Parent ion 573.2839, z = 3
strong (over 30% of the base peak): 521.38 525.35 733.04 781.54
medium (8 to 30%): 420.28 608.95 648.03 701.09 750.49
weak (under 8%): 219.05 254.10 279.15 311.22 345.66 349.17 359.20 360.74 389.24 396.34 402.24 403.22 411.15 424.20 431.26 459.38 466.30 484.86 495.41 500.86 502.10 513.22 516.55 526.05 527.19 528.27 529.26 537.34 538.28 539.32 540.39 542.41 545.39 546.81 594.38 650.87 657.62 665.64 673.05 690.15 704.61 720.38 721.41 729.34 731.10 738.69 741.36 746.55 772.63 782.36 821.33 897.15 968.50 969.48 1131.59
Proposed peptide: [Carbamidomethyl]-VPGLYYFTYHASSR
Chance of being right: 0.85
Monoisotopic mass: 1716.8260 Da
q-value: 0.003
Neutral mass: 1716.830 Da
Order not fixed by the main ion series: Y9-H10, S12-R14
Labelled peaks:
ion	m/z
b2	254.10
b3	311.22
y3	349.17
y4	420.28
b4	424.20
y8 2+	484.86
y13 3+	521.38
y5-H2O	539.32
y10 2+	648.03
y6	720.38
y12 2+	733.04
b6	750.49
y13 2+	781.54
y7	821.33
y8	968.50
y8 13C	969.48
y9	1131.59

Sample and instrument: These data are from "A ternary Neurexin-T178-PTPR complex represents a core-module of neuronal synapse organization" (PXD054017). The study's record names Mus musculus and Rattus norvegicus. Conditions of this sample: material: brain membrane fraction; treatment: affinity purification with anti-NRX1-3; method: Orbitrap Elite, CID top10. enzyme=trypsin. MS2 resolution: low (0.5 m/z tolerance).